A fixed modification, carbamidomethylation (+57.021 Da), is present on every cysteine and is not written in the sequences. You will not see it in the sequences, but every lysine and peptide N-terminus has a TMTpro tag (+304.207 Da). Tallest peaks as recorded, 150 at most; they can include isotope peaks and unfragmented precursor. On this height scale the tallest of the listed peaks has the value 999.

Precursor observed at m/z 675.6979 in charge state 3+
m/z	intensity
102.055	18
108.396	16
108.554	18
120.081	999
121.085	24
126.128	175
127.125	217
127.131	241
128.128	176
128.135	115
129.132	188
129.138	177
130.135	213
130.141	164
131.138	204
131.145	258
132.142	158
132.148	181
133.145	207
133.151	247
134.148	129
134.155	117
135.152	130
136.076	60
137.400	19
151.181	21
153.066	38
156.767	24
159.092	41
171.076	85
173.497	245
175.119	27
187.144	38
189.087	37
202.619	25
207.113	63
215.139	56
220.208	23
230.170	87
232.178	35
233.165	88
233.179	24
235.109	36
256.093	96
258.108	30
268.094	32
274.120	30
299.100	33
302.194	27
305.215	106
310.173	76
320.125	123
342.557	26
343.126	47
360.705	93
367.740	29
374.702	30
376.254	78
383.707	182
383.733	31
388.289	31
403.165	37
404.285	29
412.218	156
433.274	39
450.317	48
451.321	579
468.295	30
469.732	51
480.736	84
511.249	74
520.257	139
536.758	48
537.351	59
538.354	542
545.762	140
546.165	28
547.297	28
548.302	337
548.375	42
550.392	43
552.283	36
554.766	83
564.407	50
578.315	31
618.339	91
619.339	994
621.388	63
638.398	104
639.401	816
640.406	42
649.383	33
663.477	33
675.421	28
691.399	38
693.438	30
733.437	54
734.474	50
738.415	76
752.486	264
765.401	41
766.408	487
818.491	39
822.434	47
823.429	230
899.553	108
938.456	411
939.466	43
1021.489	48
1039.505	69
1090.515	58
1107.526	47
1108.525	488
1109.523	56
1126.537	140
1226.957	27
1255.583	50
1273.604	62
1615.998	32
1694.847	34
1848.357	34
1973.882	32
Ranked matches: {"AGDAFGDTSFLTSK": "confident"}
Chemical formula: C78[13C]14H143N17[15N]4O29 | Precursor mass error: +0.3 ppm | Matched intensity: 75% | Backbone bonds with an ion: 13 of 13 | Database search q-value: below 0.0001 | Protein: Cdc42 effector protein 4 (Cdc42ep4, Q9JM96) | Position in protein: 43-56 | Species: Mus musculus
Assignments:
y1 451.321
y2 538.354
y3 639.401
y4 752.486
y5 899.553
b1 376.254
b2 433.274
b3 548.302
b4 619.339
b5 766.408
b6 823.429
b7 938.456
b8 1039.505
b9 1126.537
b10 1273.604
y3-H2O 621.388
y4-H2O 734.474
y4-H2O 2+ 367.740
b8-H2O 1021.489
b9-H2O 1108.525
b10-H2O 1255.583
a5 738.415
int TS-H2O 171.076
int LT-CO 187.144
int TS 189.087
int SF-CO 207.113
int LT 215.139
int SF 235.109
int FGD 320.125
Imm-F 120.081
tag ion 305.215
reporter ion 126.128
reporter ion 127.125
reporter ion 127.131
reporter ion 128.128
reporter ion 128.135
reporter ion 129.132
reporter ion 129.138
reporter ion 130.135
reporter ion 130.141
reporter ion 131.138
reporter ion 131.145
reporter ion 132.142
reporter ion 132.148
reporter ion 133.145
reporter ion 133.151
reporter ion 134.148
reporter ion 134.155
reporter ion 135.152
Imm-F 13C 121.085
y3 13C 640.406
b7 13C 939.466
b9-H2O 13C 1109.523

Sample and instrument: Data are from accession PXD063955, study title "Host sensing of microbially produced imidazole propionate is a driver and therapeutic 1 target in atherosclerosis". Origin (species): Mus musculus. Proteins were cut into peptides with trypsin. Spectra were recorded on Orbitrap Fusion using HCD fragmentation.